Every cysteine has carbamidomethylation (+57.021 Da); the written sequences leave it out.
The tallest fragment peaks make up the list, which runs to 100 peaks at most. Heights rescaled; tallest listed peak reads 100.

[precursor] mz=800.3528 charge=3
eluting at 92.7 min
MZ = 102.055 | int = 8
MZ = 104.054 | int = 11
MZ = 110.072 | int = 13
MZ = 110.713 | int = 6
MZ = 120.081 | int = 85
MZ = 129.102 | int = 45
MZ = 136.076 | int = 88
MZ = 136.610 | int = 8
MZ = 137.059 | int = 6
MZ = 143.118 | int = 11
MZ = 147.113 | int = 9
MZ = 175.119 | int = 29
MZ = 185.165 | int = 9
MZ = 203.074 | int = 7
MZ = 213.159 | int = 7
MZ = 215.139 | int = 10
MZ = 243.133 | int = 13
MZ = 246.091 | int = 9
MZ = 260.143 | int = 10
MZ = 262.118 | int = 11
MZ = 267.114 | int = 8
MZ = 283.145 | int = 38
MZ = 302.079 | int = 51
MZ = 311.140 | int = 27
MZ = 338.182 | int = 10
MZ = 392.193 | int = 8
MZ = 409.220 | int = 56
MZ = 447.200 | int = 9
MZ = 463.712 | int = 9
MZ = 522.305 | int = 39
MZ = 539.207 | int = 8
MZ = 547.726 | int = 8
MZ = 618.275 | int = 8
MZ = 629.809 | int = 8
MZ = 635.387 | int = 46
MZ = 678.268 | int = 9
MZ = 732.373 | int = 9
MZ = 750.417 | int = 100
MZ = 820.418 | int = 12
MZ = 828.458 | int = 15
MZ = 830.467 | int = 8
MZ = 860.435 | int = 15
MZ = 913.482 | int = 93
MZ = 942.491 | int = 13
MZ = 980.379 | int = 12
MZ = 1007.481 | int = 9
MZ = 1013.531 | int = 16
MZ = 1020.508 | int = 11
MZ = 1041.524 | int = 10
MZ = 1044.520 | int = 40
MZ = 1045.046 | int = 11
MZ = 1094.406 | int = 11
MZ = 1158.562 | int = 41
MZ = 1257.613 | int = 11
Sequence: MKQDM[+15.9949]QSDNFNMYDLIAYR (prob. 80%); or M[+15.9949]KQDMQSDNFNMYDLIAYR (prob. 15%)
Same sequence; the site is what is uncertain.
Annotation for the first candidate: immonium M 104.054, immonium F 120.081, immonium Y 136.076, y1 175.119, internal-NM 246.091, b2 260.143, internal-NF 262.118, y2 338.182, y3-NH3 392.193, y3 409.220, y4 522.305, b9-NH3 2+ 539.207, y5 635.387, b11 2+ 678.268, y6 750.417, y7 913.482, b8 980.379, y8 1044.520, y9 1158.562

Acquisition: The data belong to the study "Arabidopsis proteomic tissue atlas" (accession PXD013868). Derived from Arabidopsis thaliana. Sample details: strain: Columbia-0; genotype: wild type. Proteolysis was carried out with trypsin. The mass spectrometer used was Q Exactive HF, with HCD as the fragmentation method.